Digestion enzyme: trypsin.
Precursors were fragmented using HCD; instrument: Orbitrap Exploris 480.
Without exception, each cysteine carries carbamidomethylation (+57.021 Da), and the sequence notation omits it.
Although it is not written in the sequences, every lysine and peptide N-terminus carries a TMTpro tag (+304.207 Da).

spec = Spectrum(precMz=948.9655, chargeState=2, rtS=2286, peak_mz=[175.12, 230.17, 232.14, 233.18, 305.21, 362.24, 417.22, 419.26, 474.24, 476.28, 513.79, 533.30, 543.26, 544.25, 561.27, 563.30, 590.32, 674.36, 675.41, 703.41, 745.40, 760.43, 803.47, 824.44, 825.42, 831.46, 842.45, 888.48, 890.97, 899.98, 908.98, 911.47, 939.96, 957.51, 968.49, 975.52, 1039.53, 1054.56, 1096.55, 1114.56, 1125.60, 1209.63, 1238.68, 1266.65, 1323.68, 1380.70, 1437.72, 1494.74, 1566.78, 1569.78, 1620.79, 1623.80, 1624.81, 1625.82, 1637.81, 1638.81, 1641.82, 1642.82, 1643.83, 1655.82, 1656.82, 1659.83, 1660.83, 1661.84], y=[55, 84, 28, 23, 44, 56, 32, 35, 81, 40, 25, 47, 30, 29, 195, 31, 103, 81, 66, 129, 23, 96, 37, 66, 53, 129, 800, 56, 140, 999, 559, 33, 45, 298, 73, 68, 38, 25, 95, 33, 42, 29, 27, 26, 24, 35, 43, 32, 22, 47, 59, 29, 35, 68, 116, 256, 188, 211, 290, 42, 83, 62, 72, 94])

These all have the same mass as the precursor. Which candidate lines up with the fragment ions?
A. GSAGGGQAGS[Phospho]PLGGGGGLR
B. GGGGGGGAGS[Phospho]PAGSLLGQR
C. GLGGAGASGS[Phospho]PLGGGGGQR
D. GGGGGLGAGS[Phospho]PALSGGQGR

D. The matched b and y ions number 2 for A, 6 for B, 4 for C and 17 for D.

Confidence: 99%
Fragment ions: y1 (175.12), y2 (232.14), cleaved tag (305.21), b1 (362.24), y4 (417.22), b2 (419.26), y5 (474.24), b3 (476.28), b4 (533.30), y6-H2O (543.26), y6-NH3 (544.25), y6 (561.27), b5 (590.32), y7 (674.36), a6 (675.41), b6 (703.41), y8 (745.40), b7 (760.43), a8 (803.47), y9-H2O (824.44), y9-NH3 (825.42), b8 (831.46), y9 (842.45), b9 (888.48), prec-H3PO4++ (899.98), y10-H3PO4 (911.47), prec-H2O++ (939.96), b10-H3PO4 (957.51), y11-H3PO4 (968.49), y12-H3PO4 (1039.53), b11-H3PO4 (1054.56), y13-H3PO4 (1096.55), b12-H3PO4 (1125.60), y14-H3PO4 (1209.63), b13-H3PO4 (1238.68), y15-H3PO4 (1266.65), y16-H3PO4 (1323.68), y17-H3PO4 (1380.70), y18-H3PO4 (1437.72)